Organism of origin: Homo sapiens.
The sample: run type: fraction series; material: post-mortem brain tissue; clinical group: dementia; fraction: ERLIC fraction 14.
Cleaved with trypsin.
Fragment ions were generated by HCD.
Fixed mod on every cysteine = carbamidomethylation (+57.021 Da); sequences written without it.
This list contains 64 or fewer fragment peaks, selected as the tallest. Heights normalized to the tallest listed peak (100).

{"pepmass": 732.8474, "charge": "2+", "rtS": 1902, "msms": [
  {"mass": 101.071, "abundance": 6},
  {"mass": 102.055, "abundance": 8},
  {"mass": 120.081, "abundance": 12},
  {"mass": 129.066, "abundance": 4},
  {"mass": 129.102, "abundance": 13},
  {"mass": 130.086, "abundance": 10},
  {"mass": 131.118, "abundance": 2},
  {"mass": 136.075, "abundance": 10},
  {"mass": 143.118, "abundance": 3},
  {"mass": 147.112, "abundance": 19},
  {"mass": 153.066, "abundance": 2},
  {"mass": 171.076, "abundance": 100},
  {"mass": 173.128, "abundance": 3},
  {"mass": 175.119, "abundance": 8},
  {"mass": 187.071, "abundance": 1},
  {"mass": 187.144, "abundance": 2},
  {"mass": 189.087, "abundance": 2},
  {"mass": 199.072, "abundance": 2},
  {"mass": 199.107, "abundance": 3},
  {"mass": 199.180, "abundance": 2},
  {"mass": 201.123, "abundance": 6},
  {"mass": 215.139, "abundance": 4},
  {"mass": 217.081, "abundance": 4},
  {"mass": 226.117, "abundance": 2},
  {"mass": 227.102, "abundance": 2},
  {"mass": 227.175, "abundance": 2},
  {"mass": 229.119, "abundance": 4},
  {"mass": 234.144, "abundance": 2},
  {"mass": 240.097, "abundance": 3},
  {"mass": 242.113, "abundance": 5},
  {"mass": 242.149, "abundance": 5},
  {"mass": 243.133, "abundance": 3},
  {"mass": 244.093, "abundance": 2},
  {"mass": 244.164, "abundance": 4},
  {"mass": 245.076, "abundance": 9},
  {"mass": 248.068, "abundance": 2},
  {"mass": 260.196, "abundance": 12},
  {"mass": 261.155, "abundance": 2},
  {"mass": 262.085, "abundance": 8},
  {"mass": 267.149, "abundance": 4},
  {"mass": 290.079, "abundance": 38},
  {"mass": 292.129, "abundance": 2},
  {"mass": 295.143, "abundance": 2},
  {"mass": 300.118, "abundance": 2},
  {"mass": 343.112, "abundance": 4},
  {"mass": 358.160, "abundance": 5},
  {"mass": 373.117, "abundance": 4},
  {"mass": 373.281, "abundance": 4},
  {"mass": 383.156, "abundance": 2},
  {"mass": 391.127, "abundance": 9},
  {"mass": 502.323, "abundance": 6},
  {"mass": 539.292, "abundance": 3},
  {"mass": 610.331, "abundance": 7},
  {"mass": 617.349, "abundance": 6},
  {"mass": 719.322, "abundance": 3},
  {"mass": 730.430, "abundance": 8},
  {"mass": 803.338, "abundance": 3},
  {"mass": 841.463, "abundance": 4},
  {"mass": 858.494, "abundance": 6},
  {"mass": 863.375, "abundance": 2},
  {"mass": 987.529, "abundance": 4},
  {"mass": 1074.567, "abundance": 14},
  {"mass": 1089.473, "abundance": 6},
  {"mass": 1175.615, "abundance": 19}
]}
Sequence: [+43.0058]-DMTSEQLDEILK, firm
Calculated monoisotopic mass: 1463.6814 Da
Bonds covered: 10 of 11
Species: Homo sapiens
Neutral mass: 1463.680 Da
Order not shown by the fragments: D1-M2
Peaks accounted for:
290.079  b2
147.112  y1
1175.615  y10
1074.567  y9
129.102  y1-H2O
260.196  y2
130.086  y1-NH3
391.127  b3
102.055  imm E
262.085  a2
730.430  y6
617.349  y5
858.494  y7
502.323  y4
101.071  imm Q
358.160  int(LDE)
987.529  y8
373.117  b3-H2O
841.463  y7-NH3
373.281  y3